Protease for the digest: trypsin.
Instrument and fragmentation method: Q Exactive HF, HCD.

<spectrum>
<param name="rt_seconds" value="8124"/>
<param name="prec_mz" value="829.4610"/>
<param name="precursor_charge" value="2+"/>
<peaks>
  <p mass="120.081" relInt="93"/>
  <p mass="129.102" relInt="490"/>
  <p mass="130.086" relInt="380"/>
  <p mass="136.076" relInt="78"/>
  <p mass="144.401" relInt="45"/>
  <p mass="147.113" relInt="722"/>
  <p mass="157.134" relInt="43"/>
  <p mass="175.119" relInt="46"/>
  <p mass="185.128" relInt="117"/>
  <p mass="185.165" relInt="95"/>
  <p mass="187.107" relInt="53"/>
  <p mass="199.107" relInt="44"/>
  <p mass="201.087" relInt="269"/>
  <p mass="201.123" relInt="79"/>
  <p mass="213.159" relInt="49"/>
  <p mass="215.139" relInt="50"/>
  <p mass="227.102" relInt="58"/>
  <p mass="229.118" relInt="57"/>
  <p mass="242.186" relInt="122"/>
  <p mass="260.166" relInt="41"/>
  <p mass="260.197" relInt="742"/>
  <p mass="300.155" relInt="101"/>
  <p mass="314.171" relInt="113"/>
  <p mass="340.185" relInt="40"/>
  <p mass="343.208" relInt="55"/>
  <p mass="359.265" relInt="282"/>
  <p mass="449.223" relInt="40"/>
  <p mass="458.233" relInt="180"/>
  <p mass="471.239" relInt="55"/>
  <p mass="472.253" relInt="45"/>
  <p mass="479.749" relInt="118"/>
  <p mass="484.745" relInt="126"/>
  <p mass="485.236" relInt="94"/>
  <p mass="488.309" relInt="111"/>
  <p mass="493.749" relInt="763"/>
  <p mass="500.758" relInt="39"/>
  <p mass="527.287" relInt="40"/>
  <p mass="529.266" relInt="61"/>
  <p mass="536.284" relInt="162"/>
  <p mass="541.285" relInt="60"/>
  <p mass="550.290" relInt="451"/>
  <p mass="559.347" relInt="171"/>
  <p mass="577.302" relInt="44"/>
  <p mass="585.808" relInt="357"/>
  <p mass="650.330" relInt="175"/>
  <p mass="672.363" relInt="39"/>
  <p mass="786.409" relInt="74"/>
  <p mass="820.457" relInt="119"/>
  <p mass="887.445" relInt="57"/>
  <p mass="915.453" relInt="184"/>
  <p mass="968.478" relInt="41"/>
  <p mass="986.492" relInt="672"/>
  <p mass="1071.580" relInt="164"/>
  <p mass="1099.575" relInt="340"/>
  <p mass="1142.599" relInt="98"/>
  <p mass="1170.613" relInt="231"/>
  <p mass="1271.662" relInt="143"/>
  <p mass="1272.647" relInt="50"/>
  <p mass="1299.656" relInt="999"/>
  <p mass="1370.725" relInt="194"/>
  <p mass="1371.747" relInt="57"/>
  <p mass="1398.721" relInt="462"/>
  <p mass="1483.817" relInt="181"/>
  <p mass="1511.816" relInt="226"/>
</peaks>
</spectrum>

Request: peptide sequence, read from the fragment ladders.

The precursor at m/z 829.4610, charge 2+, has a neutral mass of 1656.907 Da.

Reading from the C-terminal end, the y series starts at water plus a proton (19.018):
y1 147.113: +128.095 = K
y2 260.197: +113.084 = L/I
y3 359.265: +99.068 = V
y4 488.309: +129.044 = E
y5 559.347: +71.038 = A
Going from the last y ion to the whole peptide (MH+): 1098.57 = an unresolved gap

b ions, from the N-terminus, starting at a proton (1.007):
b2 187.107: +186.100 = a gap, perhaps S + V
b3 343.208: +156.101 = R
b4 472.253: +129.045 = E
b6 672.363: +200.110 = a gap, perhaps L/I + S, or T + V
b7 786.409: +114.046 = N
b8 915.453: +129.044 = E
b9 986.492: +71.039 = A
b10 1099.575: +113.083 = L/I
b11 1170.613: +71.038 = A
b12 1299.656: +129.043 = E
b13 1398.721: +99.065 = V
b14 1511.816: +113.095 = L/I
Remaining mass between the last b ion and MH+ - H2O: 128.09 = K

So far the sequence reads [186.100 Da]RE[200.110 Da]NEALAEVLK, with masses in place of the unread parts. Each L may be isoleucine.

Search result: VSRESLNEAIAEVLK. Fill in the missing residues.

Gap 186.100 -> VS (186.100)
Gap 200.110 -> SL (200.116)
Total: 1656.905 Da calculated, 1656.907 Da from the precursor.

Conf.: almost certain, 99%
Fragment assignments:
- 129.102: y1-H2O+
- 130.086: y1-NH3+
- 147.113: y1+
- 157.134: internal AI-CO
- 185.128: internal AI
- 185.165: internal VL-CO
- 187.107: b2+
- 201.087: internal EA
- 201.123: internal SL
- 213.159: internal VL
- 229.118: internal EV
- 242.186: y2-H2O+
- 260.197: y2+
- 300.155: internal AEV
- 314.171: internal EAI
- 343.208: b3+
- 359.265: y3+
- 449.223: b8-H2O++
- 458.233: b8++
- 472.253: b4+
- 484.745: b9-H2O++
- 485.236: b9-NH3++
- 488.309: y4+
- 493.749: b9++
- 541.285: b10-H2O++
- 550.290: b10++
- 559.347: y5+
- 577.302: b11-NH3++
- 585.808: b11++
- 650.330: b12++
- 672.363: b6+
- 786.409: b7+
- 820.457: parent-H2O++
- 915.453: b8+
- 968.478: b9-H2O+
- 986.492: b9+
- 1071.580: a10+
- 1099.575: b10+
- 1170.613: b11+
- 1271.662: a12+
- 1299.656: b12+
- 1370.725: a13+
- 1398.721: b13+
- 1483.817: a14+
- 1511.816: b14+